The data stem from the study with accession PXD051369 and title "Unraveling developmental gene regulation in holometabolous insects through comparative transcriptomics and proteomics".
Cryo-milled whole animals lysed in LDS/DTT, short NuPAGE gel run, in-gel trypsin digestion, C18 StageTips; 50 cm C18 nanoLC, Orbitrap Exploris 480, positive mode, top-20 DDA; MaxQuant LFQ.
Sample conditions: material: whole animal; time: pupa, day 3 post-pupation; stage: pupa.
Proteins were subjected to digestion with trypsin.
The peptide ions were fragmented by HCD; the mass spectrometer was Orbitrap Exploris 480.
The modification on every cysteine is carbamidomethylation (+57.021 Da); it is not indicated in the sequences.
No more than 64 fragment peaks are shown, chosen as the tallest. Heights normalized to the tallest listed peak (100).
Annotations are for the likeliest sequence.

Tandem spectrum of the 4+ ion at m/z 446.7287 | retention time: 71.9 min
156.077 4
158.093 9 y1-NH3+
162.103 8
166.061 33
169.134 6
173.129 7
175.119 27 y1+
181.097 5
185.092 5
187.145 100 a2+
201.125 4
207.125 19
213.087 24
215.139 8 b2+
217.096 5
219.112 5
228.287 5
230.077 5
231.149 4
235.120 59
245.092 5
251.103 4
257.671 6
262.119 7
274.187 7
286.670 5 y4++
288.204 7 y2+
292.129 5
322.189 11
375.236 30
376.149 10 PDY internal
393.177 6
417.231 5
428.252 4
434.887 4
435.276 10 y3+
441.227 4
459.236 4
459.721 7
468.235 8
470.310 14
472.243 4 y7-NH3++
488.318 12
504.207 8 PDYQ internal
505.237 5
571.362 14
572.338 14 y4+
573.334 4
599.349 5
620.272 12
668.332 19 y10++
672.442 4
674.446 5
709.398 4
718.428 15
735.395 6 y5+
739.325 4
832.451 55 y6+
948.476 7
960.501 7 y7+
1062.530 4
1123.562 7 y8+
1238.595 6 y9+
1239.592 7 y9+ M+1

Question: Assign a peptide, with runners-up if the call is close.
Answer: TIPHPDYQPYHFLR
ID confidence: 0.99
Other possibilities: n/a

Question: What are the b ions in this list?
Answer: b2.

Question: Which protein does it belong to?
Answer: Phenoloxidase-activating enzyme (PPAE, Q9XXV0), residues 269 to 282 (other genes whose proteins hold it: 1).